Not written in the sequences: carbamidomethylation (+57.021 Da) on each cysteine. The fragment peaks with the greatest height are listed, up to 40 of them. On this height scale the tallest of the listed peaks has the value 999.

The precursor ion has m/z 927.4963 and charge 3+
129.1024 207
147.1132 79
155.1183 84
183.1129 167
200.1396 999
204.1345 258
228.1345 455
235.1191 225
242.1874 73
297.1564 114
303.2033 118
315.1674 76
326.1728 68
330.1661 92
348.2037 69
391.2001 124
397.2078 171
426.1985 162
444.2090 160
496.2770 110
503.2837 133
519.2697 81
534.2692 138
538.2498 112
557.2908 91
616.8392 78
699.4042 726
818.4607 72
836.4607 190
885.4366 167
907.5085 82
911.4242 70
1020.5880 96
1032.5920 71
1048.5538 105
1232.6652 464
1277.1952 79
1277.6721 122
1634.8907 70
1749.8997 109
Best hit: NLSELKPHINGPFTPDLAHPVAEVGK 99%
Modifications: none; Elemental formula: C126H198N34O37; Matched intensity: 84%; Taxon: Homo sapiens; Residues whose order the peaks leave open: N1-L2, P7-I9, N10-T14, P15-D16, P20-V21, A22-E23
Fragment matches: 129.1024 = y1-H2O; 147.1132 = y1; 200.1396 = a2; 204.1345 = y2; 228.1345 = b2; 235.1191 = int. PH; 242.1874 = int. LK; 297.1564 = b3-H2O; 303.2033 = y3; 315.1674 = b3; 326.1728 = int. PDL; 330.1661 = int. LSE; 348.2037 = int. PHI; 397.2078 = int. PDLA; 426.1985 = b4-H2O; 444.2090 = b4; 496.2770 = int. PVAEV; 503.2837 = y5; 519.2697 = int. PHING; 534.2692 = int. PDLAH; 557.2908 = b5; 616.8392 = y12²⁺; 699.4042 = y7; 818.4607 = y8-H2O; 836.4607 = y8; 907.5085 = y9; 1020.5880 = y10; 1032.5920 = b9; 1048.5538 = y20²⁺; 1232.6652 = y12

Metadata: The sample under study is from Homo sapiens. Recorded for this sample: clinical group: histologically normal; time: adult; material: monocytes; extract: basic reversed-phase peptide fractionation; method: basic reversed-phase fractionation, LTQ Orbitrap Elite; fraction: 20. MS/MS fragmentation: HCD.